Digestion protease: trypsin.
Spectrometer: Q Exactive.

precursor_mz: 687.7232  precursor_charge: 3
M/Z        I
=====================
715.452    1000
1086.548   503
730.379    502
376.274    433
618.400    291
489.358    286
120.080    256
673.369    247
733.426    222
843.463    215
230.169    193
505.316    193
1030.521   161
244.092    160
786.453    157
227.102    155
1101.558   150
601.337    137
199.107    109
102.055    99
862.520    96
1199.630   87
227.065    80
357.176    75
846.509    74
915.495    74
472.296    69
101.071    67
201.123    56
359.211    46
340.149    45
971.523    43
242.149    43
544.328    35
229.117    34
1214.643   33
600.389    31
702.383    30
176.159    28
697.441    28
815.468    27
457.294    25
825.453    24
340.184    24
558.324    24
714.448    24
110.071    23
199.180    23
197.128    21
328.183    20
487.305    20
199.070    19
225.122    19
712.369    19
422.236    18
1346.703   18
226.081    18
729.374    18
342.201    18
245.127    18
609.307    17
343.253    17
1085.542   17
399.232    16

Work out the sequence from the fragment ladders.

In neutral form, the 3+ precursor at m/z 687.7232 has a mass of 2060.148 Da.

Start at 19.018 (water plus a proton) and follow the y series from the C-terminus:
y1 376.274: +357.256 = K(+229.16)
y2 489.358: +113.084 = L/I
y3 618.400: +129.042 = E
y4 715.452: +97.052 = P
y5 862.520: +147.068 = F
MH+ exceeds the last y ion by 1198.64, corresponding to residues left unassigned

b series read N-terminus first; origin at a proton (1.007):
b1 359.211: +358.204 = E with the terminal +229.16
b2 472.296: +113.085 = L/I
b3 601.337: +129.041 = E
b4 730.379: +129.042 = E
b5 843.463: +113.084 = L/I
b6 971.523: +128.060 = Q
b7 1086.548: +115.025 = D
b8 1199.630: +113.082 = L/I
b9 1346.703: +147.073 = F

Record: peptide (+229.16)-ELEELQDLFPEIK(+229.16), matched; mass 2060.145 Da, calculated. The steps do not tell L from I, so the letters chosen there are not shown by the ladders.

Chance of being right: 99%
Labelled peaks:
* 101.071 = Q immonium
* 102.055 = E immonium
* 120.080 = F immonium
* 199.107 = internal PE-CO
* 201.123 = internal DL-CO
* 227.102 = internal PE
* 229.117 = internal DL
* 230.169 = intact tag
* 242.149 = internal LQ
* 244.092 = internal QD
* 245.127 = internal FP
* 340.184 = internal PEI
* 357.176 = internal LQD
* 359.211 = b1+
* 376.274 = y1+
* 472.296 = b2+
* 489.358 = y2+
* 600.389 = y3-H2O+
* 601.337 = b3+
* 618.400 = y3+
* 697.441 = y4-H2O+
* 702.383 = a4+
* 712.369 = b4-H2O+
* 715.452 = y4+
* 730.379 = b4+
* 815.468 = a5+
* 825.453 = b5-H2O+
* 843.463 = b5+
* 862.520 = y5+
* 971.523 = b6+
* 1086.548 = b7+
* 1199.630 = b8+
* 1346.703 = b9+